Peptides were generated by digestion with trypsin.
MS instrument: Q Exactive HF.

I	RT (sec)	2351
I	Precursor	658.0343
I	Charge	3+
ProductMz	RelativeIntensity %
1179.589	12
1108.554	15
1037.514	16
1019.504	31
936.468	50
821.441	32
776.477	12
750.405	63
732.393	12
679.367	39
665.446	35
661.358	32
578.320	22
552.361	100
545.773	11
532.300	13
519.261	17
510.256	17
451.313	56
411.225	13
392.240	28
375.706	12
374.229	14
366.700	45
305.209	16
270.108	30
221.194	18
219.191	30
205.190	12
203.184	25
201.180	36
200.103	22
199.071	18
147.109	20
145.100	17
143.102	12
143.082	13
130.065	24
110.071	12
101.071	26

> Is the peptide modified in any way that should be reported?
Modified: yes (an iTRAQ 8-plex tag on the N-terminus and an iTRAQ 8-plex tag on K13).

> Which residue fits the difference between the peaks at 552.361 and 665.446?
The gap is 113.085, which matches leucine or isoleucine (L/I), residue mass 113.084.

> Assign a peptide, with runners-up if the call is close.
1. (itraq8)-SWTAADTAAQITK(itraq8) (secure, 99%)

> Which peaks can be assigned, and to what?
101.071 immonium Q; 143.082 AA internal; 200.103 AQ internal; 305.209 cleaved tag; 392.240 b1; 451.313 y1; 552.361 y2; 578.320 b2; 661.358 b3-18; 665.446 y3; 679.367 b3; 732.393 b4-18; 750.405 b4; 776.477 y4-17; 821.441 b5; 936.468 b6; 1019.504 b7-18; 1037.514 b7; 1108.554 b8; 1179.589 b9

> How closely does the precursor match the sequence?
The deviation from the calculated m/z of 658.0368 is -3.8 ppm.

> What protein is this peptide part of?
Ig-like domain-containing protein (LOC102168905, A0A452FXH5), residues 135 to 147 (shared; other genes: 7).